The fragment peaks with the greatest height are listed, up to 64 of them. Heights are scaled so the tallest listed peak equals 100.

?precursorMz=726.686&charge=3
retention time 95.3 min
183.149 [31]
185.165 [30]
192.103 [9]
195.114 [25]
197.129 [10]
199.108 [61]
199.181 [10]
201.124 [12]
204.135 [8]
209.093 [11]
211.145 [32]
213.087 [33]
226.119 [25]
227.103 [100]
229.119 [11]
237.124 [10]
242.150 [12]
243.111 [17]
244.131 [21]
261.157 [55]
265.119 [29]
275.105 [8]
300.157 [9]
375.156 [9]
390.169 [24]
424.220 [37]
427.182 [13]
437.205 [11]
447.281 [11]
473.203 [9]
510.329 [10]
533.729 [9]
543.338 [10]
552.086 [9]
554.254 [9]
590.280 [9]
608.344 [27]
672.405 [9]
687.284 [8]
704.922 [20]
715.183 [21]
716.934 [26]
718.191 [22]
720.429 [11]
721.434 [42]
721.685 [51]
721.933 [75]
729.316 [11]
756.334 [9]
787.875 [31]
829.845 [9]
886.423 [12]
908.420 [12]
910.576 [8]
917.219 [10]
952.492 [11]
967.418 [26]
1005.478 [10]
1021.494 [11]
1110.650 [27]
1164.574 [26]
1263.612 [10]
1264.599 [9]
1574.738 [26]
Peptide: LPEYTPDVNQLYDALYNK and a sodium ion in place of a proton (+21.982 Da), position not fixed by the fragments (about even, 40%)
Observed mass: 2177.036 Da
Peak assignments: 183.149 -> a2; 211.145 -> b2; 244.131 -> y2-NH3; 261.157 -> y2; 390.169 -> int PEY; 424.220 -> y3; 608.344 -> y5; 787.875 -> y13 2+; 908.420 -> y7; 1021.494 -> y8; 1263.612 -> y10; 1574.738 -> y13

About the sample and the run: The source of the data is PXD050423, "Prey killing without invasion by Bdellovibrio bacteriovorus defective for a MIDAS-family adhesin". Recorded for this sample: organism: Escherichia coli prey with Bdellovibrio bacteriovorus predator; strain: B. bacteriovorus HD100 Δbd0875 on E. coli S17-1; material: empty bdelloplasts enriched by Percoll gradient; genotype: predator deletion of bd0875 (MIDAS adhesin). The proteins had been digested by trypsin. How were the spectra acquired? On Q Exactive, using HCD.